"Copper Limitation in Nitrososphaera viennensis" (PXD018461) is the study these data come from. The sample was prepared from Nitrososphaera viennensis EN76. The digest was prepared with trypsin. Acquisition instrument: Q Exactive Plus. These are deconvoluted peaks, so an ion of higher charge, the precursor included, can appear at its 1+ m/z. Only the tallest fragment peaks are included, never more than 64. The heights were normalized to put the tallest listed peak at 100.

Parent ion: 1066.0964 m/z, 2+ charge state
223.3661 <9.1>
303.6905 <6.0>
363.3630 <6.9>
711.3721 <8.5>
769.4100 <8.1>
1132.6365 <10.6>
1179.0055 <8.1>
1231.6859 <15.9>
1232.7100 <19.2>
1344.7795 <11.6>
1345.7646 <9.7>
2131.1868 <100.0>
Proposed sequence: ASLESVTVIVHGKVHENLAK
Estimated confidence: 0.60
Other candidates: another sequence or form, 0.40
Precursor neutral mass: 2130.178 Da
Assignments:
223.3661 <9.1> (n/a)
303.6905 <6.0> (n/a)
363.3630 <6.9> (n/a)
711.3721 <8.5> (y6)
769.4100 <8.1> (b8-H2O)
1132.6365 <10.6> (y10)
1179.0055 <8.1> (n/a)
1231.6859 <15.9> (y11)
1232.7100 <19.2> (n/a)
1344.7795 <11.6> (y12)
1345.7646 <9.7> (n/a)
2131.1868 <100.0> (prec)